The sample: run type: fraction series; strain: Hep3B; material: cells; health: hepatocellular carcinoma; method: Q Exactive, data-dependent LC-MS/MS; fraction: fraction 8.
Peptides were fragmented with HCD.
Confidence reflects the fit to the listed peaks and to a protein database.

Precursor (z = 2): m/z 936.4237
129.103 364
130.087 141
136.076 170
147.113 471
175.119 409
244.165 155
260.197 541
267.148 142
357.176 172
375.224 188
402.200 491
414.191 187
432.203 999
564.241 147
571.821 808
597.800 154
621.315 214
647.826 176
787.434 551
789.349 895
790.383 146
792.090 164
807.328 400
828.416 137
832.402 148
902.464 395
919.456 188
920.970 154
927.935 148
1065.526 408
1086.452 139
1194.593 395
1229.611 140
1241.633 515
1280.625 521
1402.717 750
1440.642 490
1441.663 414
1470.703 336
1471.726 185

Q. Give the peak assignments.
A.
y1: 147.113
y2: 260.197
y3: 375.224
y7: 787.434
y8: 902.464
y9: 1065.526
y11: 1280.625
y12: 1440.642
y13²⁺: 789.349
b3: 432.203
b6: 807.328
y1-H2O: 129.103
y1-NH3: 130.087
b3-H2O: 414.191
a2: 267.148
int(LQD): 357.176
imm Y: 136.076

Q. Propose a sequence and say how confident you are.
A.
#1 FFHC(+57.02)SQYN(+0.98)GNLQDLK (very strong)

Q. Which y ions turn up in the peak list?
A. y1, y2, y3, y7, y8, y9, y11, y12 and y13.

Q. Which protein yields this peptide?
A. Cold shock domain-containing protein E1 (CSDE1, O75534), residues 50 to 64.

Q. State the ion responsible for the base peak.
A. m/z: 432.203 | Ion: b3 | Description: the first 3 residues (FFH), charge 1+